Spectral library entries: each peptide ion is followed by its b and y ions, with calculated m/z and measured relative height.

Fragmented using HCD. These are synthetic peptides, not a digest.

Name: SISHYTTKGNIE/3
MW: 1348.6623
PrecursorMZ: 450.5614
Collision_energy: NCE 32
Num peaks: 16
148.060 100 y1
201.123 22 b2
261.145 11 y2
425.214 16 b4
488.248 28 b9^2+
531.764 9 y9^2+
545.270 23 b10^2+
560.304 15 y5
575.280 23 y10^2+
588.278 13 b5
661.352 12 y6
689.325 9 b6
762.399 14 y7
790.373 10 b7
925.463 27 y8
975.489 6 b9

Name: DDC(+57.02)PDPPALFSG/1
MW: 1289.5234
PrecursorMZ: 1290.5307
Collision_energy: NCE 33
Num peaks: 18
231.061 1 b2
310.140 3 y3
391.092 11 b3
423.224 1 y4
488.145 2 b4
494.261 5 y5
591.314 13 y6
603.172 2 b5
688.366 100 y7
700.224 3 b6
797.277 1 b7
803.393 1 y8
868.314 9 b8
900.446 4 y9
981.398 10 b9
1060.477 1 y10
1128.467 4 b10
1215.499 1 b11

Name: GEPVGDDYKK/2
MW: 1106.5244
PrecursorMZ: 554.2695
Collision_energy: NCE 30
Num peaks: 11
147.113 6 y1
187.071 10 b2
275.208 3 y2
284.124 2 b3
438.271 3 y3
461.237 100 y8^2+
553.298 2 y4
668.325 3 y5
725.346 18 y6
824.415 7 y7
921.468 20 y8

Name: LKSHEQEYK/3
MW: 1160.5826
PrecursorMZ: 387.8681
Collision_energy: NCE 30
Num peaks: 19
147.113 73 y1
233.642 3 b4^2+
242.186 6 b2
298.164 3 b5^2+
310.176 96 y2
362.193 7 b6^2+
417.193 72 y6^2+
426.714 14 b7^2+
439.219 14 y3
460.709 100 y7^2+
466.277 9 b4
508.246 3 b8^2+
524.757 99 y8^2+
567.277 17 y4
595.320 2 b5
696.320 55 y5
833.379 25 y6
852.421 9 b7
920.411 45 y7

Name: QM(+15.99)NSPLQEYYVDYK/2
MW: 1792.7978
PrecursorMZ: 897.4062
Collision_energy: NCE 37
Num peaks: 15
147.113 41 y1
276.101 13 b2
310.176 100 y2
390.144 1 b3
425.203 47 y3
477.176 4 b4
524.271 25 y4
687.335 27 y5
815.372 4 b7
850.398 18 y6
944.414 1 b8
979.441 12 y7
1107.499 8 y8
1220.583 4 y9
1317.636 11 y10

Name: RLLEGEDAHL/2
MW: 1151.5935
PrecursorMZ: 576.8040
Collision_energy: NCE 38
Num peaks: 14
132.102 1 y1
269.161 15 y2
270.192 1 b2
340.198 3 y3
383.277 2 b3
511.257 2 b9^2+
512.319 7 b4
569.341 2 b5
641.289 1 y6
698.383 7 b6
770.332 1 y7
813.410 100 b7
884.447 29 b8
1021.506 1 b9

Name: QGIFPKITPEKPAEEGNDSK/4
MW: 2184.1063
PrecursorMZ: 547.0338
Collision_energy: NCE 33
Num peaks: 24
147.113 28 y1
186.087 9 b2
234.145 75 y2
299.171 13 b3
349.172 8 y3
434.205 30 y12^3+
473.709 39 y9^2+
520.236 18 y5
537.757 23 y10^2+
543.293 22 b5
580.632 32 y16^3+
602.278 5 y11^2+
629.655 15 y17^3+
649.279 15 y6
650.804 100 y12^2+
667.349 4 y18^3+
686.357 15 y19^3+
701.328 48 y13^2+
757.870 18 y14^2+
778.321 13 y7
849.358 17 y8
870.444 7 y16^2+
946.411 78 y9
1074.506 7 y10